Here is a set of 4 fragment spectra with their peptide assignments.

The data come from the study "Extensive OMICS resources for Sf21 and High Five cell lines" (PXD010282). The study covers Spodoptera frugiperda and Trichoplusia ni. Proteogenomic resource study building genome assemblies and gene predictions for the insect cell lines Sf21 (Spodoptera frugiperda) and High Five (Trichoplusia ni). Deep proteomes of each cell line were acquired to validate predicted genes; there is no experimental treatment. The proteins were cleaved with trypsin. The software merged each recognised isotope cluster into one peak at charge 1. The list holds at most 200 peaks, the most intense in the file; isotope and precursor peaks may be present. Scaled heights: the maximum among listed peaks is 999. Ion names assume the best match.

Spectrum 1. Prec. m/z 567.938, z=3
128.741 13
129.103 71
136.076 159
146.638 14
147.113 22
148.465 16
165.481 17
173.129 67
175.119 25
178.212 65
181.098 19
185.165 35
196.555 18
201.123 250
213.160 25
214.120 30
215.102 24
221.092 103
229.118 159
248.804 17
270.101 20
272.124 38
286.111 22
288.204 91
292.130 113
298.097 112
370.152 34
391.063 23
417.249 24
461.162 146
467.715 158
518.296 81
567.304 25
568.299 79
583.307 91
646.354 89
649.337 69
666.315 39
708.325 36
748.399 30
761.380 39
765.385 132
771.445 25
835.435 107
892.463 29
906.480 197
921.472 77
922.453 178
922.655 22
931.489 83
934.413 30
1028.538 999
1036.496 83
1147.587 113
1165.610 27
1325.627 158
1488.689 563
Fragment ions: 136.08 = imm(Y) | 175.12 = y1 | 201.12 = int LD-CO | 214.12 = b3 | 229.12 = int LD | 270.10 = int C[+57.0215]H-CO | 288.20 = y2 | 298.10 = int C[+57.0215]H | 417.25 = y3 | 461.16 = int YC[+57.0215]H | 518.30 = y4 | 583.31 = y10 2+ | 646.35 = y5 | 761.38 = y6 | 931.49 = y8 | 1028.54 = y9 | 1147.59 = y10-H2O | 1165.61 = y10 | 1325.63 = y11 | 1488.69 = y12
Proposed sequence: GGVYC[+57.0215]HPGLDQTELR
Assignment confidence: 0.99
Alternative assignments: nothing close
Modifications: carbamidomethylation on C5
Elemental formula: C72H112N22O24S

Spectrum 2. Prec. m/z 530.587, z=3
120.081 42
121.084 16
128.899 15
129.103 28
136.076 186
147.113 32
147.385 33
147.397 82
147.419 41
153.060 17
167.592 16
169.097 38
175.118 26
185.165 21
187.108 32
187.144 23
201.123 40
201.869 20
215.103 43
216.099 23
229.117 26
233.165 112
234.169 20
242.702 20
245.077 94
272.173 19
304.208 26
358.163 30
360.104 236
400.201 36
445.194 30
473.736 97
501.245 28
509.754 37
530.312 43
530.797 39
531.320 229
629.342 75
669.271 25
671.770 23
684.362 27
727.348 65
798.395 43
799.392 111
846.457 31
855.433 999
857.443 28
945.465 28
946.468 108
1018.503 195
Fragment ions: 129.10 = y1-H2O | 136.08 = imm(Y) | 147.11 = y1 | 187.11 = a2 | 201.12 = int DI-CO | 215.10 = b2 | 229.12 = int DI | 245.08 = int DE | 358.16 = int EDI | 360.10 = int DED | 501.25 = y7-NH3 2+ | 509.75 = y7 2+ | 629.34 = y4 | 855.43 = y6 | 1018.50 = y7
Proposed sequence: VDEDIYPEYYRK
Assignment confidence: 0.90
Alternative assignments: nothing close
Modifications: none
Elemental formula: C73H104N16O24

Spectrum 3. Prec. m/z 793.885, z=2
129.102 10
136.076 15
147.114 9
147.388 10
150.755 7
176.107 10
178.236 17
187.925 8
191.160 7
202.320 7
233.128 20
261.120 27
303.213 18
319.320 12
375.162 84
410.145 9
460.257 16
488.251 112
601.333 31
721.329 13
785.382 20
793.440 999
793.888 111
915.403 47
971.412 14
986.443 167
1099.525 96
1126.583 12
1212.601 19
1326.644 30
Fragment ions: 460.26 = y4 | 488.25 = b4 | 601.33 = b5 | 785.38 = precursor-NH3 2+ | 793.89 = precursor 2+ | 986.44 = y8 | 1099.53 = y9 | 1212.60 = y10
Proposed sequence: VM[+15.9949]QLLMHEELGDR
Assignment confidence: 0.90
Alternative assignments: nothing close
Modifications: oxidation on M2
Elemental formula: C66H111N19O22S2
From protein: Uncharacterized protein LOC126911620 (LOC126911620, A0A9R0DXV9)

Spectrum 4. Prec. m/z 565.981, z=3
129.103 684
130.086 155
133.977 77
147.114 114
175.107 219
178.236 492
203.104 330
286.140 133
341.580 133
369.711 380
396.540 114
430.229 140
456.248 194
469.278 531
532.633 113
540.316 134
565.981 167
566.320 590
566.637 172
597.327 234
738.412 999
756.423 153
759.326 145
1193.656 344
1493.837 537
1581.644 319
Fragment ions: 129.10 = y1-H2O | 130.09 = y1-NH3 | 147.11 = y1 | 175.11 = a2 | 203.10 = b2 | 286.14 = b3-H2O | 369.71 = y7 2+ | 456.25 = int KPTE | 469.28 = y4 | 540.32 = y5 | 565.98 = precursor 3+ | 597.33 = y11 2+ | 738.41 = y7 | 1193.66 = y11 | 1493.84 = y14
Proposed sequence: TTTAKPTEKPTAPPQK
Assignment confidence: 0.90
Alternative assignments: nothing close
Modifications: none
Elemental formula: C74H126N20O25